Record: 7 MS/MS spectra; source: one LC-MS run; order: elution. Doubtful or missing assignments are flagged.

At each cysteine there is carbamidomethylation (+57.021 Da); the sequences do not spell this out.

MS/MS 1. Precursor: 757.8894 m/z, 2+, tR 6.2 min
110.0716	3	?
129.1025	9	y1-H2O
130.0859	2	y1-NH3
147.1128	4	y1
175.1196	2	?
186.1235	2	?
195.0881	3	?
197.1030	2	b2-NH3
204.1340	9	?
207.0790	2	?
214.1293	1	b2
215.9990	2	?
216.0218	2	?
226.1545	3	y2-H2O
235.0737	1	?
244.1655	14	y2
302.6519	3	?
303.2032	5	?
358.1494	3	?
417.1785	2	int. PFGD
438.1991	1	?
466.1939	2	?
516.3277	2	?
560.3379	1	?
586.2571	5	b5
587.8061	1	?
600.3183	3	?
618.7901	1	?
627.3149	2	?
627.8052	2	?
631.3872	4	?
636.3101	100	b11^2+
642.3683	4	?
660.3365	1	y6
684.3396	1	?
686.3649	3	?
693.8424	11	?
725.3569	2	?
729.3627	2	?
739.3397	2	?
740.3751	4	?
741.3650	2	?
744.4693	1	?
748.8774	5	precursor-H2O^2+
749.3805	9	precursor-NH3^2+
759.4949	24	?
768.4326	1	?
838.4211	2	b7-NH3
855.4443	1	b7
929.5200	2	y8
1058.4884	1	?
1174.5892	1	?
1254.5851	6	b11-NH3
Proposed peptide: GRENEIRPFGDPK
Match confidence: 0.90
Calculated monoisotopic mass: 1513.7637 Da
Intensity explained: 60%
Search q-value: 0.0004
Species: Brachypodium distachyon

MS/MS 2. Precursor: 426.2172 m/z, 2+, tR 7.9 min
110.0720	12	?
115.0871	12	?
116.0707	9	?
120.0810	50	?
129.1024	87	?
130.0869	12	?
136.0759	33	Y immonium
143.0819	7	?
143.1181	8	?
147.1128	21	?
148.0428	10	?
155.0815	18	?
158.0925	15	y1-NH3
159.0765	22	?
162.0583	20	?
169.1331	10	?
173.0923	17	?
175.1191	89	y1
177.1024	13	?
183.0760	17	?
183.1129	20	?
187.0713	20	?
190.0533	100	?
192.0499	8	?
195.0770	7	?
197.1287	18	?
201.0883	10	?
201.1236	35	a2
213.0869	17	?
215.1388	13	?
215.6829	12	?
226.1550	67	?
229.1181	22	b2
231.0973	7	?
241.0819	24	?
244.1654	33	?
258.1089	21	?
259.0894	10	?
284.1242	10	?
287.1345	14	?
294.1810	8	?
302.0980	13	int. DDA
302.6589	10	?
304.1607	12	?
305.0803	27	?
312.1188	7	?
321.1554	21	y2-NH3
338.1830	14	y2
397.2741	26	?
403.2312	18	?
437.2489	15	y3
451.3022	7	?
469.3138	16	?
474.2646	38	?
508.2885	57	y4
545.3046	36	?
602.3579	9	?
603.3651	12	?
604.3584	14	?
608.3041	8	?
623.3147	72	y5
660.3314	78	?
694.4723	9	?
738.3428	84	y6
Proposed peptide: IDDAVYR
Match confidence: 0.99
Calculated monoisotopic mass: 850.4185 Da
Intensity explained: 30%
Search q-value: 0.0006
Species: Brachypodium distachyon

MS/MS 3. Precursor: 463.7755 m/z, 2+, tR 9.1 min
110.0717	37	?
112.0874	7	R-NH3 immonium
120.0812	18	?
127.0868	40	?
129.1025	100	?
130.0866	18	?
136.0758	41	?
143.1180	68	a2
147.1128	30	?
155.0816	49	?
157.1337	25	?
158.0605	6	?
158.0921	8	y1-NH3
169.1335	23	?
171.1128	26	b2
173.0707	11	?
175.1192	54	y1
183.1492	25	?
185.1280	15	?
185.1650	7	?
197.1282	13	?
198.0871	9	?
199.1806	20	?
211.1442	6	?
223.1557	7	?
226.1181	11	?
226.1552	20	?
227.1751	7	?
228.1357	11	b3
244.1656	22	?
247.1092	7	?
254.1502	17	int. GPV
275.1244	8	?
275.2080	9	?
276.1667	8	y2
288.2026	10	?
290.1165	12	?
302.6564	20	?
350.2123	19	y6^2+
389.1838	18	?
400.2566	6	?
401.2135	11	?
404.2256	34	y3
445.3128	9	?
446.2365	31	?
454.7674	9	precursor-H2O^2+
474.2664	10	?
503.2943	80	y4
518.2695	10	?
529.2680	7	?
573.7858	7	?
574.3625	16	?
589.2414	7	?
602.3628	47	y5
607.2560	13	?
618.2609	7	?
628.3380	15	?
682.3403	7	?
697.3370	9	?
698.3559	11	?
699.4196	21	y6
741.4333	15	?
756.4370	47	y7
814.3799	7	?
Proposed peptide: GLGPVVQTR
Match confidence: 0.99
Calculated monoisotopic mass: 925.5345 Da
Intensity explained: 35%
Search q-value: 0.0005
Species: Brachypodium distachyon

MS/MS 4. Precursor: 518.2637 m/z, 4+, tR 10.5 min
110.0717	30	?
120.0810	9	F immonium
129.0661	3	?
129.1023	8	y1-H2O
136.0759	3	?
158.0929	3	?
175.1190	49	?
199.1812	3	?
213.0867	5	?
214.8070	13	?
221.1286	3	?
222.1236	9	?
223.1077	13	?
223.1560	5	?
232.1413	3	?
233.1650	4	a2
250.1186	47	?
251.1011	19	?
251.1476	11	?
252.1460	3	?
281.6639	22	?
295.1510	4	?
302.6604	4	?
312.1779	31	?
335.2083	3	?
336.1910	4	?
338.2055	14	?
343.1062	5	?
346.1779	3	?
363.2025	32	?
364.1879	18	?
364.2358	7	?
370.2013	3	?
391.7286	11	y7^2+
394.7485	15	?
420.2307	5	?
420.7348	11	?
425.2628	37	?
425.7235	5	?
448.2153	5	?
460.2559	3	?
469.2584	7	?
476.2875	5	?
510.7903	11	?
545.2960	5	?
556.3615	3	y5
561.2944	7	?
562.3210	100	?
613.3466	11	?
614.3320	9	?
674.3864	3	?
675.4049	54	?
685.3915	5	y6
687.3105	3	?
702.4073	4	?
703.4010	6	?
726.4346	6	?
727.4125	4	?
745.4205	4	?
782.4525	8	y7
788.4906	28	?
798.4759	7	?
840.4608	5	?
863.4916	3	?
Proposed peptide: IFGREDTQEPDPEGRVPK
Match confidence: 0.60
Alternative assignments: something unlisted - 0.40

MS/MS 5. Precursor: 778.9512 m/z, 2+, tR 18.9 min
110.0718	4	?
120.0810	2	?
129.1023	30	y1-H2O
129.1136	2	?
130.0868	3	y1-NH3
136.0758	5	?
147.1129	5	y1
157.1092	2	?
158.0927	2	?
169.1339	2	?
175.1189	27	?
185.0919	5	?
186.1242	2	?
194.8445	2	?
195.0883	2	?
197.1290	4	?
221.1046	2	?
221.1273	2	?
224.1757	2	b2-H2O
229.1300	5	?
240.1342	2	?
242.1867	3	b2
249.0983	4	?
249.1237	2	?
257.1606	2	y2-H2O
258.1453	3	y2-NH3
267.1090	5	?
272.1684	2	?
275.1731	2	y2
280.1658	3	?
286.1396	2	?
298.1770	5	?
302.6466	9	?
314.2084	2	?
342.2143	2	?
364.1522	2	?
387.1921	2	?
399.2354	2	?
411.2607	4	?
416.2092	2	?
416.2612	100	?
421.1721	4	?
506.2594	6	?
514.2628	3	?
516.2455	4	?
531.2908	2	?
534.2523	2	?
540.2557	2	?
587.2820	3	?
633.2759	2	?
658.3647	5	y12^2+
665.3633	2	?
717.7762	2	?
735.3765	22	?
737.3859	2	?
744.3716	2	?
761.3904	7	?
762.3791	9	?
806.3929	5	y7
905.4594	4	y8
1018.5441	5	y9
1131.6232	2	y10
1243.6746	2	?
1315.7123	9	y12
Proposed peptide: KLPSILVDETSVQK
Match confidence: 0.90
Calculated monoisotopic mass: 1555.8821 Da
Intensity explained: 21%
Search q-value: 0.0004
Species: Brachypodium distachyon

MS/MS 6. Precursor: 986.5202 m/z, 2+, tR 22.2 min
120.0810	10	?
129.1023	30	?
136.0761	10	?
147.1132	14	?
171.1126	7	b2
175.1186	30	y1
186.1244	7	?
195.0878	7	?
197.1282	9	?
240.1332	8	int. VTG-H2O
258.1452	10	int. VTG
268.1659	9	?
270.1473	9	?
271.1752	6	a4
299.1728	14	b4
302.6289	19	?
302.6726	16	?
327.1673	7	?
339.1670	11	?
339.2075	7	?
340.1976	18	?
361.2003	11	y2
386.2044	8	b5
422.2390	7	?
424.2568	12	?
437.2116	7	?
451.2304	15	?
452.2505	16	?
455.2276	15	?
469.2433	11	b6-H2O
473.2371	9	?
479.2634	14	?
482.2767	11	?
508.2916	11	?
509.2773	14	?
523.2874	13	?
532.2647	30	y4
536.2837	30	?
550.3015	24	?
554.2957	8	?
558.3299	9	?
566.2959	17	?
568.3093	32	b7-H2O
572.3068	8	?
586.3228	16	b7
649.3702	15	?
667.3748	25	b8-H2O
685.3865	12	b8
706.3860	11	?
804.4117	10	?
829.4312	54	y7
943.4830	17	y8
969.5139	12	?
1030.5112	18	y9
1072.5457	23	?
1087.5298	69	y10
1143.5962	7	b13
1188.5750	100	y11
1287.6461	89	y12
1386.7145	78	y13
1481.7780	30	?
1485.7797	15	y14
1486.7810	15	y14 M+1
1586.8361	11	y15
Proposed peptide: LGAGSTVVVTGSNPSIGNWR
Match confidence: 0.99
Calculated monoisotopic mass: 1971.0174 Da
Intensity explained: 57%
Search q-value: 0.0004
Species: Brachypodium distachyon

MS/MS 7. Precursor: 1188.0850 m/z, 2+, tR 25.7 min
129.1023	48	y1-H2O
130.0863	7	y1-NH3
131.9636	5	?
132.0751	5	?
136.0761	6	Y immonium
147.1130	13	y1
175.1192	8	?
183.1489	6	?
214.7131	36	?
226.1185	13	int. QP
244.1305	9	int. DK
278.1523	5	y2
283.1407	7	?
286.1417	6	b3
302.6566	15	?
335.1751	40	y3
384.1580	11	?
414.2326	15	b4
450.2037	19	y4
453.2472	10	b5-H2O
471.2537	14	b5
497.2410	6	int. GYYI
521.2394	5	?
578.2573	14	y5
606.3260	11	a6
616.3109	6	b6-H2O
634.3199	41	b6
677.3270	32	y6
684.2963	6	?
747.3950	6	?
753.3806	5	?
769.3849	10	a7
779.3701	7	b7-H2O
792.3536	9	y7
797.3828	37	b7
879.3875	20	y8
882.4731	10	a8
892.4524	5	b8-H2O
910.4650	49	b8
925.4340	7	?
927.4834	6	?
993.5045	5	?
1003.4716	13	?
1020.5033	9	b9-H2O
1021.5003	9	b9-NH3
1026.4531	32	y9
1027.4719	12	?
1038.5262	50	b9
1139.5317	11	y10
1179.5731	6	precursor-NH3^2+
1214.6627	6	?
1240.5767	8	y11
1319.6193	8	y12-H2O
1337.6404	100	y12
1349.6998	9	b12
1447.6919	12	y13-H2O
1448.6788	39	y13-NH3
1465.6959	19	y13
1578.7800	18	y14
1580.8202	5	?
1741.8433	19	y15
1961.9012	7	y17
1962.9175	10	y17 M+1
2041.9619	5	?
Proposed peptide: LGDKGYYIQPTIFSDVQDGMK
Match confidence: 0.99
Calculated monoisotopic mass: 2374.1515 Da
Intensity explained: 83%
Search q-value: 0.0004
Species: Brachypodium distachyon

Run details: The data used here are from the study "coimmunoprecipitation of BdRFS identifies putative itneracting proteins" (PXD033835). The biological source of the sample is Brachypodium distachyon. Conditions of this sample: material: leaf; health: healthy; extract: co-immunoprecipitation eluate, in-gel trypsin digest. Proteolysis was carried out with trypsin. Run on Q Exactive HF, fragmented with HCD.